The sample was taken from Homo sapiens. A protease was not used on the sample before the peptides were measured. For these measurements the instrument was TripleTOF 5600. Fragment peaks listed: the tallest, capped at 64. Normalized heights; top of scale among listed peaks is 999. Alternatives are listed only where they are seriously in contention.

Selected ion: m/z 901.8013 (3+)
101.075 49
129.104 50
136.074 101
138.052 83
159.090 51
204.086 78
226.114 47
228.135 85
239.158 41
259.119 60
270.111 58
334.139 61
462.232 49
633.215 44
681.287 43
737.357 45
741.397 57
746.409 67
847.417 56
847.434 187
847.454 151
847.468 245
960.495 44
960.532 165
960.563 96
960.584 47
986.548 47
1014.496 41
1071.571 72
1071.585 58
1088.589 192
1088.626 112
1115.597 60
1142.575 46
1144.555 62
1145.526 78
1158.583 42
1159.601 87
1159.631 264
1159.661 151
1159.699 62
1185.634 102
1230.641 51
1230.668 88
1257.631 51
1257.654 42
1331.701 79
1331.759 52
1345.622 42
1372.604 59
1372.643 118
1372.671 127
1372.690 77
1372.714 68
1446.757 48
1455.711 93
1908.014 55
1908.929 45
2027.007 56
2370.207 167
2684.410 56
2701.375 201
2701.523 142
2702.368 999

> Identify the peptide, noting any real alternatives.
LNEDLRSWTAADTAAQITQRKWE [99%]

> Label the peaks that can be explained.
159.090 = Imm-W, 228.135 = b(2), 334.139 = y(2), 462.232 = y(3), 737.357 = b(13)²⁺, 741.397 = b(6), 746.409 = y(5), 847.434 = y(6), 960.532 = y(7), 1014.496 = b(8), 1071.571 = y(8)-NH3, 1088.589 = y(8), 1115.597 = b(9), 1142.575 = y(9)-NH3, 1159.631 = y(9), 1185.634 = b(21)²⁺, 1230.668 = y(10), 1257.631 = b(11), 1331.701 = y(11), 1372.643 = b(12), 1446.757 = y(12), 1455.711 = b(13)-H2O, 2370.207 = b(21)